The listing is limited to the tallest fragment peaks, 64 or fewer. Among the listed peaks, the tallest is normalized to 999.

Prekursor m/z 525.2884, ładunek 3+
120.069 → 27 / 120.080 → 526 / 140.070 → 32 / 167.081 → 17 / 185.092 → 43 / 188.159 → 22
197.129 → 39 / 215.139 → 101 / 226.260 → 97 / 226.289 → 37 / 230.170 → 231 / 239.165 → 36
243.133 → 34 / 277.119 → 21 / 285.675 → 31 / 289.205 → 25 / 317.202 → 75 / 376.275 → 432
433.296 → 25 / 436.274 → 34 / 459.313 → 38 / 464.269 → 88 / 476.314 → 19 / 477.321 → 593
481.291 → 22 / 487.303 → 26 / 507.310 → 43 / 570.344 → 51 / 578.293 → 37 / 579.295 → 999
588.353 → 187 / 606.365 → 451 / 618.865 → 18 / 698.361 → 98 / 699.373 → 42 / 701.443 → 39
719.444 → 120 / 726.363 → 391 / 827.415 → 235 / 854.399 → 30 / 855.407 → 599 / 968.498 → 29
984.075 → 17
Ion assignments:
m/z 376.275: y1 +K[+229.1629]
m/z 477.321: y2 +T
m/z 239.165: y2++
m/z 606.365: y3 +E
m/z 719.444: y4 +I
m/z 317.202: b1 +[+229.1629]-S
m/z 464.269: b2 +F
m/z 579.295: b3 +D
m/z 726.363: b4 +F
m/z 855.407: b5 +E
m/z 968.498: b6 +I
m/z 459.313: y2-H2O
m/z 588.353: y3-H2O
m/z 701.443: y4-H2O
m/z 289.205: a1
m/z 436.274: a2
m/z 827.415: a5
m/z 215.139: int(EI-CO)
m/z 243.133: int(EI)
m/z 277.119: int(FE)
m/z 120.080: F immonium
m/z 230.170: whole tag
Plausible peptides:
1. [+229.1629]-SFDFEIETK[+229.1629] [99%]
Modified residues: a TMT 6/10/11-plex tag on the N-terminus and a TMT 6/10/11-plex tag on K9 | Mass error: -0.5 ppm | Matched intensity: 87% | Cleavages seen: 8 of 8 | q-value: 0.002 | Protein match: FACT complex subunit SSRP1 (SSRP1, Q08945) | Neutral mass: 1572.843 Da

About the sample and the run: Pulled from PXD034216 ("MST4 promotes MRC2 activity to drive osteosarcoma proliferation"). Sample species: Homo sapiens. Experimental condition: strain: SaOS-2; material: osteosarcoma cells; tmt mix: MST4 overexpression and empty vector control, three replicates each. Peptides were generated by digestion with trypsin. The fragmentation method was HCD, and the measurements were made on Orbitrap Fusion.